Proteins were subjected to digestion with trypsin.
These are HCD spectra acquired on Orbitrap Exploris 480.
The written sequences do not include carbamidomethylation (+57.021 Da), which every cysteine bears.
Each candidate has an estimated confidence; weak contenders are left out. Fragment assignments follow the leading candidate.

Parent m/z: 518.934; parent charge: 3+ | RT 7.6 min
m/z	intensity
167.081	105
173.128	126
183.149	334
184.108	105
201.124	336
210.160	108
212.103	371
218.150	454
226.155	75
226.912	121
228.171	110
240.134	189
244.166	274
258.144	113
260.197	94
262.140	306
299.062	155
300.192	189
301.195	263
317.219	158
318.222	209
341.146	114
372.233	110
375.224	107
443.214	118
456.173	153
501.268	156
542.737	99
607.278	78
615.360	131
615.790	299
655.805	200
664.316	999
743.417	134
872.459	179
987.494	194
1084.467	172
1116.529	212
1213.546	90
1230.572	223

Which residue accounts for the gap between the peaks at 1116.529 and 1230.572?
The step is 114.043; asparagine (N) has residue mass 114.043 and matches it.

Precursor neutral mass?
1553.780 Da = 3 × (m/z − 1.00728).

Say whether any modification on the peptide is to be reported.
No modification to report.

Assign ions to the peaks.
  184.11 int. PN-CO
  210.16 b2-H2O
  212.10 int. PN
  226.16 y2-H2O
  228.17 b2
  244.17 y2
  341.15 int. PNE
  443.21 y11+++
  456.17 int. PNED
  607.28 y10-NH3++
  615.36 y5
  615.79 y10++
  655.81 y11-NH3++
  664.32 y11++
  743.42 y6
  872.46 y7
  987.49 y8
  1116.53 y9
  1213.55 y10-NH3
  1230.57 y10

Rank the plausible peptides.
KVPNEDEQTRNPK (0.99)